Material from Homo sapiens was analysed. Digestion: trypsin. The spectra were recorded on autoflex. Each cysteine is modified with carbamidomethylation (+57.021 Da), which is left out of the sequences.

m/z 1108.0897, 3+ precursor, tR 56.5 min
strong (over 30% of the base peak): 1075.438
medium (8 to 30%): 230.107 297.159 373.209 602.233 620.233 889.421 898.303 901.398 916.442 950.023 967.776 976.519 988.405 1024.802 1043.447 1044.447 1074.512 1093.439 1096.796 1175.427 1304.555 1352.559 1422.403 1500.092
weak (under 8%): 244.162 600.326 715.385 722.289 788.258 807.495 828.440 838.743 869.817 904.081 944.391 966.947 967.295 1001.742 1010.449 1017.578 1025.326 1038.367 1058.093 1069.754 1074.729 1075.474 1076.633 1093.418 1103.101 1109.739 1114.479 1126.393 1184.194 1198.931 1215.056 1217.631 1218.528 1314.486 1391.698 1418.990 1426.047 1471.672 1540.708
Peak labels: y2 (244.162) | y3 (373.209) | y5 (600.326) | y7 (828.440) | y10 (1217.631) | y18++ (1114.479) | y22++ (1352.559) | y25++ (1500.092) | b16++ (967.295) | b17++ (1024.802) | b24++ (1418.990) | b4-H3PO4 (297.159) | b7-H3PO4 (620.233) | b21-H3PO4++ (1198.931) | prec-H3PO4+++ (1075.438)
Matches:
1. GS[Phospho]VAGS[Phospho]VGCCS[Phospho]ERQEEDGLEFLDNLEPK 80%